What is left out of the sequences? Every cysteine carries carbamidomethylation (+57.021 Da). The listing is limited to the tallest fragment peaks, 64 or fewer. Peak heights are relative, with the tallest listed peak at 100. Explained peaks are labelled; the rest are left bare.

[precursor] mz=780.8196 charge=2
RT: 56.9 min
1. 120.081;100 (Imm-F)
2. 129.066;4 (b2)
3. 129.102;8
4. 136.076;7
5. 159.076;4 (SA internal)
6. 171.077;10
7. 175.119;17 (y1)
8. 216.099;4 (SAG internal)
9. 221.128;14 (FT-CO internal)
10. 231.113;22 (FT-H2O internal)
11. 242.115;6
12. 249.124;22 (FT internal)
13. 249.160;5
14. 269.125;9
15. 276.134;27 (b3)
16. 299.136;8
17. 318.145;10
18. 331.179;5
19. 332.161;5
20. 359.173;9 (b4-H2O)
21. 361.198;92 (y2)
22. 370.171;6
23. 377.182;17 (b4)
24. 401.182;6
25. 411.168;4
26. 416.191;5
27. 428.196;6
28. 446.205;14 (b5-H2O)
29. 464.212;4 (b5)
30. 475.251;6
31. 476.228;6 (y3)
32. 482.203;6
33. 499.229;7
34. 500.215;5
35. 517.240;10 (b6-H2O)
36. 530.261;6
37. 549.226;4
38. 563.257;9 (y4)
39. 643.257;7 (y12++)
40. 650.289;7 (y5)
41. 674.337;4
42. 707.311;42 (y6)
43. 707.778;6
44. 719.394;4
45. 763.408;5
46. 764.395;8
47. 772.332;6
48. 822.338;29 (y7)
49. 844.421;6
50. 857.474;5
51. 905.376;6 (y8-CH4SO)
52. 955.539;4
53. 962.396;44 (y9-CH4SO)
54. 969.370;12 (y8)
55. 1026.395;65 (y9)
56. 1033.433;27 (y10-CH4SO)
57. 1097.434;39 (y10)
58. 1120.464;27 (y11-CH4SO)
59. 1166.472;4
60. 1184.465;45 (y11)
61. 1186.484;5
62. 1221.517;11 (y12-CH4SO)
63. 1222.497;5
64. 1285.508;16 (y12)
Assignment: GAFTSAGM[Oxidation]DGSSDWR [99%]
Modified residues: oxidation on M8
Calculated monoisotopic mass: 1559.6311 Da
Bonds covered: 13 of 14
Precursor neutral mass: 1559.625 Da

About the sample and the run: For digestion, trypsin was used.